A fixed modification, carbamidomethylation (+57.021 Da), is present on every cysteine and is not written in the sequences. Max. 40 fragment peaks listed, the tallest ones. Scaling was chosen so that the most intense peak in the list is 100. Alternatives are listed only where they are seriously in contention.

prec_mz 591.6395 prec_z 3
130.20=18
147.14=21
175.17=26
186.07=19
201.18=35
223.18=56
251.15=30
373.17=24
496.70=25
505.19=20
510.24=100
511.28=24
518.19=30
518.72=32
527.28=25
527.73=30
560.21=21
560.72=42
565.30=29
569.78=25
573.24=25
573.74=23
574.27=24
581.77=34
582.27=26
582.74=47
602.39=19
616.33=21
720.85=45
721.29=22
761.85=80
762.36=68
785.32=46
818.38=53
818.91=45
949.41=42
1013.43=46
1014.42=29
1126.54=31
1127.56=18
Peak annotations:
y1 +R: 175.17
y3 +PT: 373.17
y4 +H: 510.24
y13^2: 761.85
y14^2 +I: 818.38
b2 +HI: 251.15
b9^2: 518.72
y6-NH3: 721.29
a2: 223.18
a5: 565.30
y10-NH3^2 or y10-H2O^2: 582.27
y4 13C: 511.28
Top candidate: HIADRVDEVLDHPTR
Match confidence: 0.90
Mods: none
Molecular formula: C75H121N25O25
Cleavages seen: 6 of 14
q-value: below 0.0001
Taxon: Trichodesmium erythraeum
Neutral mass: 1771.897 Da

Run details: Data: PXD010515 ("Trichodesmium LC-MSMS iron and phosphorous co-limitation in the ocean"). The sample material stems from Trichodesmium erythraeum IMS101. Recorded for this sample: strain: IMS101. The proteins were cleaved with trypsin. Acquisition instrument: Orbitrap Fusion. Low-resolution MS/MS; allow 0.5 m/z on fragment masses.